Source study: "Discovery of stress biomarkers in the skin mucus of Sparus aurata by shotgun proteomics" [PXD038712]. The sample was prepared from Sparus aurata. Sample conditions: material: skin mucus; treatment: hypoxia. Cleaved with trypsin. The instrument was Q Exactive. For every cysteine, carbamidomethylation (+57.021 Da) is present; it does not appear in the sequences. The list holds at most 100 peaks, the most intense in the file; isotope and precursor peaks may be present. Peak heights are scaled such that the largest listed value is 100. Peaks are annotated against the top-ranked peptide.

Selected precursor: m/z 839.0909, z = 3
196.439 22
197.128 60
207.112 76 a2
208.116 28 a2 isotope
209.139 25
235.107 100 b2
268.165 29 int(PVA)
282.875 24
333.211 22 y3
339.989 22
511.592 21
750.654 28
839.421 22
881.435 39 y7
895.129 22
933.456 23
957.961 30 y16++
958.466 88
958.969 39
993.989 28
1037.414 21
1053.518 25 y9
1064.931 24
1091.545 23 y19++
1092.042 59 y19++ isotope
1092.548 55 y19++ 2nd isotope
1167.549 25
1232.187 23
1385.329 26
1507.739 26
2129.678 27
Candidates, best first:
1) AYVPVAPICTDKFTAEQYQSVK - fairly confident, 90%
Mods: only the fixed ones
Theoretical neutral mass: 2514.2465 Da
Matched intensity: 45%
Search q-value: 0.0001
Organism: Sparus aurata
Observed mass: 2514.251 Da
Order not fixed by the main ion series: A1-Y2, P4-A6, P7-F13, T14-A15, E16-Q19, S20-K22